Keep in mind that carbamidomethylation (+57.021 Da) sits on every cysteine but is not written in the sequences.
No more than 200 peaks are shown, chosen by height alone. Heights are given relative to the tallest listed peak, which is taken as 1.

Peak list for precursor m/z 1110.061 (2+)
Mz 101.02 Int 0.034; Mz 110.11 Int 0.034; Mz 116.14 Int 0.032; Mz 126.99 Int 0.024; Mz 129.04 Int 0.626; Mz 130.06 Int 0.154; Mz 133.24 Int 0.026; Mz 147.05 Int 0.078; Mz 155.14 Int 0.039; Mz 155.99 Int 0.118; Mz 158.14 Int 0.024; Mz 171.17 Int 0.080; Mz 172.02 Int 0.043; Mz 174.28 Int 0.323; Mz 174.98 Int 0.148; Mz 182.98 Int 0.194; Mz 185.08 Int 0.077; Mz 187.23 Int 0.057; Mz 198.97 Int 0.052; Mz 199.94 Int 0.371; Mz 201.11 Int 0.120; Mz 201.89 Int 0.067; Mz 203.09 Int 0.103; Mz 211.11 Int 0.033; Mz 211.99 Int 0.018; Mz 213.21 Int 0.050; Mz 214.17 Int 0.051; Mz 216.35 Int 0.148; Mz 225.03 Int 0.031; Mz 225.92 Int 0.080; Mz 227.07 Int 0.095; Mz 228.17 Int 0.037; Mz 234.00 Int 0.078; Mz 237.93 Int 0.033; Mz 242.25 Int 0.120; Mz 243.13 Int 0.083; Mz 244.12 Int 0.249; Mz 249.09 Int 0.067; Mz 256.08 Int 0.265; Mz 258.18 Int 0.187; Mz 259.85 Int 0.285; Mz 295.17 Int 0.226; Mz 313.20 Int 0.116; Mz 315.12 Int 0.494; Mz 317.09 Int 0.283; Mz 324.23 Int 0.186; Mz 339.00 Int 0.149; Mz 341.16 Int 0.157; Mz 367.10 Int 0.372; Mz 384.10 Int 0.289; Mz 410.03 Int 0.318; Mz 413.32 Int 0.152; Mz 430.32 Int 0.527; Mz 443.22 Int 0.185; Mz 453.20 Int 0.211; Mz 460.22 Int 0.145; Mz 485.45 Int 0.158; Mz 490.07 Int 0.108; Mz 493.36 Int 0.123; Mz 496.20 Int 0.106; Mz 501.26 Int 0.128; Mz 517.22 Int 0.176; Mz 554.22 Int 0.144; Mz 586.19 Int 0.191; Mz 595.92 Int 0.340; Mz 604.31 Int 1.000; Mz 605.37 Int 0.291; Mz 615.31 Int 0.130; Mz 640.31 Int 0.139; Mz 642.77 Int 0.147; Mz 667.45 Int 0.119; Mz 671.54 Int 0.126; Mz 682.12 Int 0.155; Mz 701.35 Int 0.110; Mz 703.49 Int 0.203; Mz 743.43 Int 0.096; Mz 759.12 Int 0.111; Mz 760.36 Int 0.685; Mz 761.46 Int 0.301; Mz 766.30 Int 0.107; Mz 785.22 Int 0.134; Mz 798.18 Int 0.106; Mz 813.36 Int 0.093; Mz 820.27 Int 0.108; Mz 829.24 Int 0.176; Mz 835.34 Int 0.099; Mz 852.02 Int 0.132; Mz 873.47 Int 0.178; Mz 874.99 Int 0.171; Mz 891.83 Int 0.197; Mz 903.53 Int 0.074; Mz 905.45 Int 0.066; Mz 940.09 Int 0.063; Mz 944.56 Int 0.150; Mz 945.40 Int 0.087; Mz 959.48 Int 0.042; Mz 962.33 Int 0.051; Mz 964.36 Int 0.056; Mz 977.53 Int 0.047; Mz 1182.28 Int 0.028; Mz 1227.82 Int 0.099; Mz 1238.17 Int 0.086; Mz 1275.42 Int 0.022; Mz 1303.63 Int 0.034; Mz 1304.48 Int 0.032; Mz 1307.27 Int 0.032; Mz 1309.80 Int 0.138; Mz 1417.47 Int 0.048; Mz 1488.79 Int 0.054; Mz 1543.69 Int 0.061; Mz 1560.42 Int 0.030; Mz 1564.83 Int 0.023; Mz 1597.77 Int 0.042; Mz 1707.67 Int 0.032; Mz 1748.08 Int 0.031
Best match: AQDSAGEGSLGSSQALGVSSGLLK
Probability: 99%
Modified residues: none | Share of listed intensity explained: 38% | Cleavages seen: 11 of 23 | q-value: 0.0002 | Order not shown by the fragments: A1-Q2, S4-L10, G11-Q14, G21-L23
Peaks accounted for:
- 129.04: y1-H2O
- 147.05: y1
- 182.98: b2-NH3
- 199.94: b2
- 242.25: y2-H2O
- 315.12: b3
- 384.10: b4-H2O
- 413.32: y4-NH3
- 430.32: y4
- 517.22: y5
- 604.31: y6
- 605.37: y6 iso1
- 703.49: y7
- 743.43: y8-NH3 or y16-H2O++
- 760.36: y8
- 761.46: y8 iso1
- 785.22: b9-H2O
- 873.47: y9
- 944.56: y10
- 1275.42: b14
- 1303.63: y14
- 1304.48: y14 iso1
- 1543.69: y17-NH3
- 1597.77: b18-H2O

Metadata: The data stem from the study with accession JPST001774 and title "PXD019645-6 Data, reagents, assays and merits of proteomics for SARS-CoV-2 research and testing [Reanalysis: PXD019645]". The data also support Vero E6 genome annotation and spectral libraries for DIA and PRM assays of viral proteins. The peptides result from digestion with trypsin. Spectra from Orbitrap Fusion Lumos. Fragment masses are of low resolution, good to about 0.5 m/z.